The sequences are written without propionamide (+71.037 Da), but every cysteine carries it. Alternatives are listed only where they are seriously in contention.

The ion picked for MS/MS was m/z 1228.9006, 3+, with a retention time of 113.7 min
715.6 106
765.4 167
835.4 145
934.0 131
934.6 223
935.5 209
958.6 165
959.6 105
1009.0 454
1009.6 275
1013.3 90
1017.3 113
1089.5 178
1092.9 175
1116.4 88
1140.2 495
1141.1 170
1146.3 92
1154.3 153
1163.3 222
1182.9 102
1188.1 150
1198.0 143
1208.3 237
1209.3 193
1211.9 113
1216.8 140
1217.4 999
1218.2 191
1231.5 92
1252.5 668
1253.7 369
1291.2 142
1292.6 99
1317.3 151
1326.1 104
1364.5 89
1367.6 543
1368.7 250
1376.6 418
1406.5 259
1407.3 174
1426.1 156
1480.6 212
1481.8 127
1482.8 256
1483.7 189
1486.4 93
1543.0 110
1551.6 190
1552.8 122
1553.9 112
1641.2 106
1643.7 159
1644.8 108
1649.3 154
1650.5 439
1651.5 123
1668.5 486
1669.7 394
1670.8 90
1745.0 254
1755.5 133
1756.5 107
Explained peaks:
mz,ion
1089.5,y9
1252.5,y10 +Y
1367.6,y11 +D
1480.6,y12 +L
1643.7,y13 +Y
1009.0,y17(2+)
1140.2,y19(2+) +FD
1326.1,y22(2+) +QQD
1376.6,y23(2+) +T
1426.1,y24(2+) +V
1482.8,y25(2+) +N
1551.6,y26(2+) +H
1116.4,y28(3+) +AC
1154.3,y29(3+) +N
835.4,b7
1163.3,b10 +VTQ
1406.5,b12 +QD
1668.5,b14 +FD
1217.4,b21(2+)
1364.5,b23(2+) +YM
1650.5,b14-H2O
1755.5,b15 or b30(2+)
1368.7,y11 iso1
1407.3,b12 iso1
1481.8,y12 iso1
1644.8,y13 iso1
1651.5,b14-H2O iso1
1669.7,b14 iso1
Possible sequences:
#1 [Gln->pyro-Glu]-QLNACHNVTQQDFDSGKTYLDYMNENVDVLR - confident
Modified residues: cyclisation to pyroglutamate on the N-terminus | Molecular formula: C157H238N44O55S2 | Share of listed intensity explained: 59% | Source protein: Zinc ABC transporter substrate-binding protein (CPZ25_015310, A0A4P9CAK8) | Protein's organism: Eubacterium maltosivorans | Order taken from the database: Q1-L2, A4-C5, Q11-D12, F13-D14, S15-T18, N24-R31

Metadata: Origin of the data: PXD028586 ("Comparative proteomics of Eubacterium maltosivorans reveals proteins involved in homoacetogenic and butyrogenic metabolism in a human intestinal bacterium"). Source organism: Eubacterium maltosivorans. Cells harvested at late exponential phase; in-stage-tip preparation with DTT reduction, acrylamide alkylation, on-tip trypsin digestion on C18 membranes; nanoLC-MS/MS on an LTQ-Orbitrap XL. Experimental condition: material: cells; time: late exponential phase. Enzymatic digestion was performed using trypsin. Fragmentation technique: CID. Fragment m/z values are accurate only to about 0.5.